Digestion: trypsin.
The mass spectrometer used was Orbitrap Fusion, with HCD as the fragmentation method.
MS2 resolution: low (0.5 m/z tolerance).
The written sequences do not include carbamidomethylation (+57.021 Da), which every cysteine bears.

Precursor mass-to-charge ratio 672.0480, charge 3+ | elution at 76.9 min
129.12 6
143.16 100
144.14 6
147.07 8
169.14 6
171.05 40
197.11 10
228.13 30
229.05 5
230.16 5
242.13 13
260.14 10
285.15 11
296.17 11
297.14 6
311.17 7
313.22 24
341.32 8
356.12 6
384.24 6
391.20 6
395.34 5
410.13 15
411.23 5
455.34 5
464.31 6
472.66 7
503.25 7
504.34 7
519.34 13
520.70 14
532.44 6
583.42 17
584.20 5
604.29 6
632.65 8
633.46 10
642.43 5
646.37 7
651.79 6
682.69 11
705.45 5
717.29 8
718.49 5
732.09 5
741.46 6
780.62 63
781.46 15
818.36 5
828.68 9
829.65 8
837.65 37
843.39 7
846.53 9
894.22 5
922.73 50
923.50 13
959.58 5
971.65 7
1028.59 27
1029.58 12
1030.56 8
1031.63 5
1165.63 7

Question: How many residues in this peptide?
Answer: It has 21 residues.

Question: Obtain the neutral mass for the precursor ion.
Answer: Neutral mass: 2013.122 Da; formula: (m/z − 1.00728) × 3.

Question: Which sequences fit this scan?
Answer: AVGINPVVVHGGGPQIGAMLK [very high]

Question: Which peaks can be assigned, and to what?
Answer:
| m/z | ion |
|---|---|
| 129.12 | y1-H2O |
| 143.16 | a2 |
| 147.07 | y1 |
| 171.05 | b2 |
| 228.13 | b3 |
| 242.13 | y2-H2O |
| 260.14 | y2 |
| 313.22 | a4 |
| 341.32 | b4 |
| 391.20 | y3 |
| 455.34 | b5 |
| 519.34 | y5 |
| 520.70 | y16+++ |
| 583.42 | y12++ |
| 632.65 | y13++ |
| 732.09 | y15++ |
| 780.62 | y16++ |
| 837.65 | y17++ |
| 894.22 | y18++ |
| 922.73 | y19++ |
| 971.65 | y10 |
| 1028.59 | y11 |
| 1029.58 | y11 iso1 |
| 1165.63 | y12 |

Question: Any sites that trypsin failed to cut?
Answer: There are none.

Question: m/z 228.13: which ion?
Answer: Identity of m/z 228.13: b3 - the first 3 residues (AVG), charge 1+.